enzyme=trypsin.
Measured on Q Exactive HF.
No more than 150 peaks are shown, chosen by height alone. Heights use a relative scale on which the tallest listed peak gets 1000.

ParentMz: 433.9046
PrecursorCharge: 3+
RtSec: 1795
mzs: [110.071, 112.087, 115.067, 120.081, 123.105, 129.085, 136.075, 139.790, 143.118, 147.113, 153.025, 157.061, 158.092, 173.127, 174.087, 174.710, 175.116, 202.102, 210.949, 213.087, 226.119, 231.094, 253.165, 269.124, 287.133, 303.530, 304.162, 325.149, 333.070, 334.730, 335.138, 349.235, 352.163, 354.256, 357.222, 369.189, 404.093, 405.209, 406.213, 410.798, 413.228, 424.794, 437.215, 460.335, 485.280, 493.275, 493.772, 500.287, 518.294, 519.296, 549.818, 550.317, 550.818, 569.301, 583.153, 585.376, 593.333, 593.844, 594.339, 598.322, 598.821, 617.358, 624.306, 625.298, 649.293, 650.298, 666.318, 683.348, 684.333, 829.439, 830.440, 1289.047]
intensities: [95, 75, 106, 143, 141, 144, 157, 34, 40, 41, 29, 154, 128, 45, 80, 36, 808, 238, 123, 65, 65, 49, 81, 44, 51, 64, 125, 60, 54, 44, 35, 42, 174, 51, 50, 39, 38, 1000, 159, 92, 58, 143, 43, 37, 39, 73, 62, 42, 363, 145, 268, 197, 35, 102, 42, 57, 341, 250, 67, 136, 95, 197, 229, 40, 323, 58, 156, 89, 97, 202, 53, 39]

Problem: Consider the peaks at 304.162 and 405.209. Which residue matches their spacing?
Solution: A difference of 101.047 is observed; it matches threonine (T), residue mass 101.048.

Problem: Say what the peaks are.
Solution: 175.116 (y1 +R), 304.162 (y2 +E), 405.209 (y3 +T), 518.294 (y4 +L), 617.358 (y5 +V), 829.439 (y7 +PD), 493.275 (y8^2+ +R), 549.818 (y9^2+ +I), 593.333 (y10^2+ +S), 683.348 (b6), 158.092 (y1-NH3), 287.133 (y2-NH3), 500.287 (y4-H2O), 666.318 (b6-NH3), 174.087 (a2), 213.087 (PD internal), 357.222 (SIR internal), 369.189 (RPD internal), 112.087 (immonium R-NH3), 406.213 (y3 isotope), 493.772 (y8^2+ isotope), 519.296 (y4 isotope), 550.317 (y9^2+ isotope), 550.818 (y9^2+ 2nd isotope), 830.440 (y7 isotope)

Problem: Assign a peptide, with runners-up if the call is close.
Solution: NSIRPDVLTER
ID confidence: very strong